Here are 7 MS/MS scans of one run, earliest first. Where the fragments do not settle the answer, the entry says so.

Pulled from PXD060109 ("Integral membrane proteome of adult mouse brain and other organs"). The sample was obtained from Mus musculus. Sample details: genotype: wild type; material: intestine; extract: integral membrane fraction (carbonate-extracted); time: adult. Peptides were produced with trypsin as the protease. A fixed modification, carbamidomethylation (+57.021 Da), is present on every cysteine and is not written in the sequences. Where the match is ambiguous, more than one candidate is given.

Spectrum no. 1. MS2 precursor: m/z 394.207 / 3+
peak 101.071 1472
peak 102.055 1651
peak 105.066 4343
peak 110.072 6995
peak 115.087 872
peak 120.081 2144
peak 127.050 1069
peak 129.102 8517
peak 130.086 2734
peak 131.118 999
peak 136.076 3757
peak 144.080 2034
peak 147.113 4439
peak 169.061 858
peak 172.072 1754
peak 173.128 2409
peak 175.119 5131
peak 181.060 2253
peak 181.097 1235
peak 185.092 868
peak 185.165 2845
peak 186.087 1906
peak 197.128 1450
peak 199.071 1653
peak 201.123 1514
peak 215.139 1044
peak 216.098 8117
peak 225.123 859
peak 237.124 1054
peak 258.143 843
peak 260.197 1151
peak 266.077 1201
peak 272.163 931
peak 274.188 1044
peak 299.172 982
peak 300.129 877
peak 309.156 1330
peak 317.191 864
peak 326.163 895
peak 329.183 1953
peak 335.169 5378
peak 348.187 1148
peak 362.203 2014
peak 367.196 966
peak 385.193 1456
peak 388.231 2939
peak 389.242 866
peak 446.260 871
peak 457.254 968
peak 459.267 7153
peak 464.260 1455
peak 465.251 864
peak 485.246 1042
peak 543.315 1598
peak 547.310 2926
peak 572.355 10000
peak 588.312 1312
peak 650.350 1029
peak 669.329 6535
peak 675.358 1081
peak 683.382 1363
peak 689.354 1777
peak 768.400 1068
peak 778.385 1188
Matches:
- NGQLVPSHSNK (0.99)
Modifications: none; Residues the ladder does not order: N1-G2, P6-S7, S9-N10
What each peak is: y1 = 147.113, y3 = 348.187, y4 = 485.246, y6 = 669.329, y6++ = 335.169, y7 = 768.400, b2 = 172.072, b3 = 300.129, y1-H2O = 129.102, y1-NH3 = 130.086, y6-H2O++ = 326.163, internal GQL = 299.172, Imm-Q = 101.071, Imm-H = 110.072

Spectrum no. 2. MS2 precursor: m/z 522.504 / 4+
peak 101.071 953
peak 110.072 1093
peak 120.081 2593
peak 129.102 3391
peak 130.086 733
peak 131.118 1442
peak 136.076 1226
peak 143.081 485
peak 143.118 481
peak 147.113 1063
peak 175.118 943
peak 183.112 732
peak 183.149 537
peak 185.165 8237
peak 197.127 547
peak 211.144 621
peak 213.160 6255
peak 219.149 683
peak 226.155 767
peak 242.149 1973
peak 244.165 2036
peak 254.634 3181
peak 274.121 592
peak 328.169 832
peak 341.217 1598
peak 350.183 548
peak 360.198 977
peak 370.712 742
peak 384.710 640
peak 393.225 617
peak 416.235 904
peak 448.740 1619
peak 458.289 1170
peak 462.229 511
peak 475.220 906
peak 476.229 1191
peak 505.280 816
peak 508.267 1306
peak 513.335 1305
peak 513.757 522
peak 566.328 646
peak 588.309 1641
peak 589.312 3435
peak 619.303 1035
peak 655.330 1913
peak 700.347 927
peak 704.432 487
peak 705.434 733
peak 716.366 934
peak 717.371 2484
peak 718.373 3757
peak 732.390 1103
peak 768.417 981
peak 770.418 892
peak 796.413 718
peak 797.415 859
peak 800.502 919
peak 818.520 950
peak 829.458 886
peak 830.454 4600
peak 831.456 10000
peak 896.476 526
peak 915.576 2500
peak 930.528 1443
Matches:
- HRVDFLQLM[+15.9949]MNSHNNSK (0.45)
- HRVDFLQLMM[+15.9949]NSHNNSK (0.45)
The peaks do not settle the modification site.
What each peak is for the first candidate: y1 = 147.113, y4 = 462.229, b4 = 508.267, b4++ = 254.634, b5 = 655.330, b5++ = 328.169, b6 = 768.417, b6++ = 384.710, b7 = 896.476, b7++ = 448.740, b8++ = 505.280, y1-H2O = 129.102, y1-NH3 = 130.086, Imm-Q = 101.071, Imm-H = 110.072, Imm-F = 120.081

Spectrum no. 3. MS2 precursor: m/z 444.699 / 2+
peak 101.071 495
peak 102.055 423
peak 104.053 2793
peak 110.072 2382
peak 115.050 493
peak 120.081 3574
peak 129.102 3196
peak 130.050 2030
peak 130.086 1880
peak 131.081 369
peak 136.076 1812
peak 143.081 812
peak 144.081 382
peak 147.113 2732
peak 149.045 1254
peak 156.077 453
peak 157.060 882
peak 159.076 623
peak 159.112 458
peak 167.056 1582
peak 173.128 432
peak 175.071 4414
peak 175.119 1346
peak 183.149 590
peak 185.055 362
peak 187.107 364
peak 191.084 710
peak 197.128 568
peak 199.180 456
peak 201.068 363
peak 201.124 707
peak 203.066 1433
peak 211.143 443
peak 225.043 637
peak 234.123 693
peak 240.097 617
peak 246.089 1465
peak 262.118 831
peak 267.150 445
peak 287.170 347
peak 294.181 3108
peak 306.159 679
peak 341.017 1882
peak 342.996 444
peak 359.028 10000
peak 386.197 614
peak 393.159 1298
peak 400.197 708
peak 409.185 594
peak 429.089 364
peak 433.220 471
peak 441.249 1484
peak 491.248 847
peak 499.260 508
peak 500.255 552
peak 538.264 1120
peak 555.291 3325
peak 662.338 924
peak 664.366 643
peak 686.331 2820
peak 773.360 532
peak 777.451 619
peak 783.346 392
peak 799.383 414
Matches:
- DSMNFFK (0.99)
Modifications: none; Residues the ladder does not order: none
What each peak is: y1 = 147.113, y2 = 294.181, y3 = 441.249, y4 = 555.291, y5 = 686.331, y6 = 773.360, b2 = 203.066, y1-H2O = 129.102, y1-NH3 = 130.086, y4-NH3 = 538.264, b2-H2O = 185.055, a2 = 175.071, internal MNF = 393.159, internal NFF = 409.185, Imm-M = 104.053, Imm-F = 120.081

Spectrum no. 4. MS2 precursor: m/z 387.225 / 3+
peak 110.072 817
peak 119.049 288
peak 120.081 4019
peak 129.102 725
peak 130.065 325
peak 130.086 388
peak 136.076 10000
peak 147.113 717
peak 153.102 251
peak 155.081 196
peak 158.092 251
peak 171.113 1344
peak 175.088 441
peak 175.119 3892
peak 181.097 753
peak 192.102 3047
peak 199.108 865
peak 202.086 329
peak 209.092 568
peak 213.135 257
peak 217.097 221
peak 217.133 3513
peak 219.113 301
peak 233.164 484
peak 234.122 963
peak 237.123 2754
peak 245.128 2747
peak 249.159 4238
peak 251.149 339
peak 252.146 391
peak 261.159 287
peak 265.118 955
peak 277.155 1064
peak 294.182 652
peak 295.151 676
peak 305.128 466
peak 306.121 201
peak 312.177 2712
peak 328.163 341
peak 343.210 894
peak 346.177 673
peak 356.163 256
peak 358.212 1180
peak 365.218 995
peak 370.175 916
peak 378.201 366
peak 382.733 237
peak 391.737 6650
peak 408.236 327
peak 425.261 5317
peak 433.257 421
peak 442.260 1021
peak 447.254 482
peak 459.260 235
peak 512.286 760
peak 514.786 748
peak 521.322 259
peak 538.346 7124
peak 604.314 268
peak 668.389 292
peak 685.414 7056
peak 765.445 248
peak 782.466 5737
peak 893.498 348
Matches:
- IYTPFLLHR (0.99)
Modifications: none; Protein's organism: Mus musculus; Residues the ladder does not order: I1-Y2
What each peak is: y1 = 175.119, y2 = 312.177, y3 = 425.261, y3++ = 213.135, y4 = 538.346, y5 = 685.414, y5++ = 343.210, y6 = 782.466, y6++ = 391.737, y7++ = 442.260, b2 = 277.155, b3 = 378.201, y1-NH3 = 158.092, y2-NH3 = 295.151, y3-NH3 = 408.236, y4-NH3 = 521.322, y5-NH3 = 668.389, y6-NH3 = 765.445, y7-H2O++ = 433.257, y8-H2O++ = 514.786, b5-H2O = 604.314, a2 = 249.159, internal TP-CO = 171.113, internal TP-H2O = 181.097, internal TP = 199.108, internal PF-CO = 217.133, internal FL-CO = 233.164, internal YT-CO = 237.123, internal PF = 245.128, internal LH = 251.149, internal FL = 261.159, internal YT = 265.118, internal TPF-H2O = 328.163, internal TPF = 346.177, internal PFL = 358.212, internal TPFL = 459.260, Imm-H = 110.072, Imm-F = 120.081, Imm-Y = 136.076

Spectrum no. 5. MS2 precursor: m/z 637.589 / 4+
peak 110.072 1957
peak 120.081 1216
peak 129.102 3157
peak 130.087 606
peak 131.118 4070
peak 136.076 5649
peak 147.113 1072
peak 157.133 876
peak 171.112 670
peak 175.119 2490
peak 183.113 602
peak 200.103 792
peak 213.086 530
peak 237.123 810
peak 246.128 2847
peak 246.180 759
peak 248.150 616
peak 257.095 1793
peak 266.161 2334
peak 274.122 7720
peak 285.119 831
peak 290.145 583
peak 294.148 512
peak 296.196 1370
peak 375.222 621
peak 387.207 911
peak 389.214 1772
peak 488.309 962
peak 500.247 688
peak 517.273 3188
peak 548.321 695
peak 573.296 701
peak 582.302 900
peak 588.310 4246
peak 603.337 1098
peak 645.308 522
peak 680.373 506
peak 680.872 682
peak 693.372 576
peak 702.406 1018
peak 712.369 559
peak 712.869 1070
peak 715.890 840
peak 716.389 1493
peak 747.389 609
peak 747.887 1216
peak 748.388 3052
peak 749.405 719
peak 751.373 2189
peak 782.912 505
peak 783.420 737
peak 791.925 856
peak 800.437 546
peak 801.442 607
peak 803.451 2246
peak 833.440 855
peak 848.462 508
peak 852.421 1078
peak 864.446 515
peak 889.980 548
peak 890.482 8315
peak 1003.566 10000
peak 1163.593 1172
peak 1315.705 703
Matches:
- TPHKPFLLFRDETLTYAQVDR (0.90)
Modifications: none; Protein's organism: Mus musculus; Residues the ladder does not order: T1-T13
What each peak is: y1 = 175.119, y2 = 290.145, y3 = 389.214, y4 = 517.273, y5 = 588.310, y6 = 751.373, y7 = 852.421, b13++ = 791.925, b14++ = 848.462, y4-NH3 = 500.247, b7-H2O = 803.451, b13-H2O++ = 782.912, b15-H2O++ = 889.980, b15-NH3++ = 890.482, a2 = 171.112, Imm-H = 110.072, Imm-F = 120.081, Imm-Y = 136.076, b13-H2O++ M+1 = 783.420

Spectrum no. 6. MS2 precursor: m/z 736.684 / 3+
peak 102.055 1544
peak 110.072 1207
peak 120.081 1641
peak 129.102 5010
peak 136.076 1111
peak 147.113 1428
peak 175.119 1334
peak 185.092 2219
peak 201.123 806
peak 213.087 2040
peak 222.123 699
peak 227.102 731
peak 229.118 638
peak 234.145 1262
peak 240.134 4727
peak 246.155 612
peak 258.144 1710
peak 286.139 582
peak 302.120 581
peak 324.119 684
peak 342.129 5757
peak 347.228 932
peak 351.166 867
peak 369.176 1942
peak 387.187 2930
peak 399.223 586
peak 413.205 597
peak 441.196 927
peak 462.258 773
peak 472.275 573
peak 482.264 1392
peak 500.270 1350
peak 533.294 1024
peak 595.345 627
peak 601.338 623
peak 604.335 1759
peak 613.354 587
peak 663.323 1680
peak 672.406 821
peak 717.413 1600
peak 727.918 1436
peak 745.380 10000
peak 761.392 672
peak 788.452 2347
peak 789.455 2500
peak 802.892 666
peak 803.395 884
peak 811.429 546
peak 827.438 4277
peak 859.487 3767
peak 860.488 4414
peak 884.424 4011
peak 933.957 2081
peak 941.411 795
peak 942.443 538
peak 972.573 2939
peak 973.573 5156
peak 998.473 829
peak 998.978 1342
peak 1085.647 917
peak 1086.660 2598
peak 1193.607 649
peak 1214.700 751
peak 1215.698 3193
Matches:
- DPEVYDPFRFDPENIQAR (0.99)
Modifications: none; Protein's organism: Mus musculus; Residues the ladder does not order: D1-P2, P7-D11, P12-E13, N14-Q16
What each peak is: y1 = 175.119, y2 = 246.155, y5 = 601.338, y7 = 827.438, y12++ = 745.380, y13++ = 802.892, y14++ = 884.424, y15++ = 933.957, y16++ = 998.473, b2 = 213.087, b3 = 342.129, b4 = 441.196, b3-H2O = 324.119, a2 = 185.092, a4 = 413.205, internal PFRFD = 663.323, Imm-E = 102.055, Imm-F = 120.081, Imm-Y = 136.076, y13++ M+1 = 803.395, y16++ M+1 = 998.978
Apparently also in the isolation window: EKEILAAIAADLSK, 2+, precursor 736.42. Ions: y1 = 147.113, y2 = 234.145, b2 = 258.144, y3 = 347.228, b3 = 387.187, y4 = 462.258, b4 = 500.270, y5 = 533.294, b5 = 613.354, y7 = 717.413, y8 = 788.452, y9 = 859.487, y10 = 972.573, y11 = 1085.647, y12 = 1214.700

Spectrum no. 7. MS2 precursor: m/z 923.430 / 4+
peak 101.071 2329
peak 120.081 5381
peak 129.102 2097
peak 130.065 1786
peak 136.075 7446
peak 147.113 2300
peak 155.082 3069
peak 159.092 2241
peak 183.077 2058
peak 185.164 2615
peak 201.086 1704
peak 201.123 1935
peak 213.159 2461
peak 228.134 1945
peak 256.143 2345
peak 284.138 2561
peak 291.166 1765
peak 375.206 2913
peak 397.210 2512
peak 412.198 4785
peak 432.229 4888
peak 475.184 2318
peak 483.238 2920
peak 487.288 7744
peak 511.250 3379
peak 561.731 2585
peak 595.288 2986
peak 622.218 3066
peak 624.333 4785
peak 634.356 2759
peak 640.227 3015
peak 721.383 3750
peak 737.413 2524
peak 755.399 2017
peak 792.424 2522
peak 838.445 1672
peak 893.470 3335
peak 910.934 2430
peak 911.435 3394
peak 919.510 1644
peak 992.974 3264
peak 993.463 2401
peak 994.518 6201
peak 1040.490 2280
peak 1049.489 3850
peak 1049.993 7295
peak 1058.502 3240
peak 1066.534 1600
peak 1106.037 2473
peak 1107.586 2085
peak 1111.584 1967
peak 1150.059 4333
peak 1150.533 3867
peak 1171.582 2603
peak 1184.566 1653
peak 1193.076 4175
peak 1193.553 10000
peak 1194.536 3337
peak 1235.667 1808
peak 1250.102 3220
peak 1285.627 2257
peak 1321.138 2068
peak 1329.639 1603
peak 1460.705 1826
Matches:
- EAEYM[+15.9949]PWQAALSSLNYFTLMFDRSEVYGPMK (0.90)
Modifications: oxidation on M5; Protein's organism: Mus musculus; Residues the ladder does not order: E1-A2, E3-M5, P6-L11, N15-Y16, F17-D22, R23-S24, E25-V26, P29-M30
What each peak is: y1 = 147.113, y3 = 375.206, y4 = 432.229, y5 = 595.288, y7++ = 412.198, y9 = 1066.534, y15++ = 910.934, y17++ = 1049.489, y18++ = 1106.037, y20++ = 1193.076, b2 = 201.086, b5 = 640.227, y1-H2O = 129.102, y17-H2O++ = 1040.490, y20-NH3++ = 1184.566, b2-H2O = 183.077, b4-H2O = 475.184, b5-H2O = 622.218, internal PWQA = 483.238, Imm-Q = 101.071, Imm-F = 120.081, Imm-Y = 136.075, Imm-W = 159.092, y15++ M+1 = 911.435, y17++ M+1 = 1049.993